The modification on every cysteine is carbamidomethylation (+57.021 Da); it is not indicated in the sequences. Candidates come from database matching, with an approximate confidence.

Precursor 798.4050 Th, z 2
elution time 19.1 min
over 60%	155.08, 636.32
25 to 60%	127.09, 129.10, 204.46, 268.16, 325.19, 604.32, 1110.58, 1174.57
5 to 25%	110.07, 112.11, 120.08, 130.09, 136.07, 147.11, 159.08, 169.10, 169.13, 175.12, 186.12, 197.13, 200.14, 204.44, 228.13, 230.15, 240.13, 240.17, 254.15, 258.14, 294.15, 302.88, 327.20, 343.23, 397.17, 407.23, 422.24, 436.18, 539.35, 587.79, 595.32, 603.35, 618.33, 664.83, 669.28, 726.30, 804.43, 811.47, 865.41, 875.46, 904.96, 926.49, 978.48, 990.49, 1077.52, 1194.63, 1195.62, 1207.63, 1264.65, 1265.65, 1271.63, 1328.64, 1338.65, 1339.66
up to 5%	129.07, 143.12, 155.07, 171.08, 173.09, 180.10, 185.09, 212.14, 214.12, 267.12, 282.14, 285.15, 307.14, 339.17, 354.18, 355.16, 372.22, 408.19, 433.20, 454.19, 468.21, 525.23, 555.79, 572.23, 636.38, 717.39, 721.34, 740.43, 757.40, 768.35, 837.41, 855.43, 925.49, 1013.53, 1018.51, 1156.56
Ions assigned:
mz,ion
147.11,y1 +K
294.15,y2 +M[Oxidation]
407.23,y3 +L
603.35,y5 +PV
717.39,y6 +N
804.43,y7 +S
875.46,y8 +A
990.49,y9 +D
1077.52,y10 +S
1174.57,y11 +P
587.79,y11^2+
1271.63,y12 +P
636.32,y12^2+
1328.64,y13 +G
664.83,y13^2+
155.08,b2 +[Delta:H(2)C(2)]-AG
268.16,b3 +I
325.19,b4 +G
422.24,b5 +P
129.10,y1-18
130.09,y1-17
230.15,y2-64
343.23,y3-64
539.35,y5-64
740.43,y7-64
811.47,y8-64
926.49,y9-64
1013.53,y10-64
1110.58,y11-64
1156.56,y11-18
555.79,y11-64^2+
1207.63,y12-64
604.32,y12-64^2+
1264.65,y13-64
127.09,a2
240.17,a3
159.08,internal-AS
169.13,internal-PV-28
185.09,internal-PS
197.13,internal-PV
228.13,internal-GIG
282.14,internal-PPS
339.17,internal-GPPS
397.17,internal-PPSD
468.21,internal-PPSDA
572.23,internal-PSDASN
1265.65,y13-64 isotope
Possible sequences:
  [Delta:H(2)C(2)]-AGIGPPSDASNPVLM[Oxidation]K | probable
Modifications: an acetaldehyde adduct on the N-terminus and oxidation on M15; Theoretical neutral mass: 1594.8025 Da; Precursor error: -4.4 ppm; Cleavages seen: 13 of 15; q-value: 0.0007; From protein: Titin (Ttn, A2ASS6); Position in protein: 22441-22456; Measured neutral mass: 1594.795 Da

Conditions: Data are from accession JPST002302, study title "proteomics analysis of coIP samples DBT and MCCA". The biological source of the sample is Mus musculus. Experimental condition: genotype: wild type; treatment: anti-MCCA antibody pull-down. The proteins had been digested by trypsin. These are HCD spectra acquired on Q Exactive.